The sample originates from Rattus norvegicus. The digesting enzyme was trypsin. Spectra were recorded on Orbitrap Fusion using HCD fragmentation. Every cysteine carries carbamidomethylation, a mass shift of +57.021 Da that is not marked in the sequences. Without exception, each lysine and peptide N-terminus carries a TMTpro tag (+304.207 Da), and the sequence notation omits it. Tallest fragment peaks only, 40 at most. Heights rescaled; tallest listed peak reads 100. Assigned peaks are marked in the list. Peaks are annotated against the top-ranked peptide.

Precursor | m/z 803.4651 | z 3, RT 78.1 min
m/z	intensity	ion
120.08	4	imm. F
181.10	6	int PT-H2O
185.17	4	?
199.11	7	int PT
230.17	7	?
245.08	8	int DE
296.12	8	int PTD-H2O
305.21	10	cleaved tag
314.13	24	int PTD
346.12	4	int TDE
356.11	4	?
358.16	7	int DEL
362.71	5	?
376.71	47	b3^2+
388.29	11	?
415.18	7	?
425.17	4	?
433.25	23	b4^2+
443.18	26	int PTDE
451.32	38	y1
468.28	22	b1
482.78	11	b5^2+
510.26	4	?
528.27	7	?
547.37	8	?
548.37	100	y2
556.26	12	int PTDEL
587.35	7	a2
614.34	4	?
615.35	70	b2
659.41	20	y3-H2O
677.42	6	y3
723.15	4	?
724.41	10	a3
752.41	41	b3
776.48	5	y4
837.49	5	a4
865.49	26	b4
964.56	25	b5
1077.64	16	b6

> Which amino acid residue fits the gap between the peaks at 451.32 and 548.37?
The step is 97.05; proline (P) has residue mass 97.05 and matches it.

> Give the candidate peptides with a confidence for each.
YFHLVLPTDELVEPK
Est. probability: 99%

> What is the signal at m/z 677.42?
The peak at m/z 677.42 is y3: the last 3 residues (EPK), charge 1+.